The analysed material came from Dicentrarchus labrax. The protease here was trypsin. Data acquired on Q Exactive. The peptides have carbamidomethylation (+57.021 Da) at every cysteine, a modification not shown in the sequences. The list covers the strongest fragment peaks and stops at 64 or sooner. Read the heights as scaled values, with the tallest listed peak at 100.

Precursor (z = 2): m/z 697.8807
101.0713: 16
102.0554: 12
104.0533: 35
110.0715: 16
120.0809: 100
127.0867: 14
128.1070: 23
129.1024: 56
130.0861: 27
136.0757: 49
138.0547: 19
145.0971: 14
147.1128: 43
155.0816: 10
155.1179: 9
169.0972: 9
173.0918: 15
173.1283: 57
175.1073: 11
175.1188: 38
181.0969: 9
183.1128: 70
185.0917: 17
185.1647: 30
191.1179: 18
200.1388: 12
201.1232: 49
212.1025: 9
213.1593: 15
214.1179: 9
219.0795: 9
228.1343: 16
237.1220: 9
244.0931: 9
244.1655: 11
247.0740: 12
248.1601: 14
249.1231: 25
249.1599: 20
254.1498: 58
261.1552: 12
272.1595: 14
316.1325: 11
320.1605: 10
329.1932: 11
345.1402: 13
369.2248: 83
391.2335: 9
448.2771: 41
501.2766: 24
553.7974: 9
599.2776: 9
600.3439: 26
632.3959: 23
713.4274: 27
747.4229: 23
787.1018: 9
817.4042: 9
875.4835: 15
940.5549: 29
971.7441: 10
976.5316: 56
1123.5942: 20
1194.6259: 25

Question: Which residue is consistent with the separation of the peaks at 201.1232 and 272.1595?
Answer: A gap of 71.0363 fits alanine (A), residue mass 71.0371.

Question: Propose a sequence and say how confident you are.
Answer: VTAFTQDAISLTK (0.99)

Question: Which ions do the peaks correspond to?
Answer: 120.08 Imm-F, 183.11 b2-H2O, 254.15 b3-H2O, 173.13 a2, 976.53 y9, 129.10 y1-H2O, 201.12 b2, 147.11 y1, 448.28 y4, 130.09 y1-NH3, 249.12 internal-FT, 1194.63 y11, 747.42 y7, 632.40 y6, 1123.59 y10, 101.07 Imm-Q, 875.48 y8, 173.09 internal-TA, 248.16 y2, 145.10 internal-TA-CO, 272.16 b3, 345.14 internal-TQD, 244.17 a3, 155.08 internal-TA-H2O, 320.16 internal-TAF, 244.09 internal-QD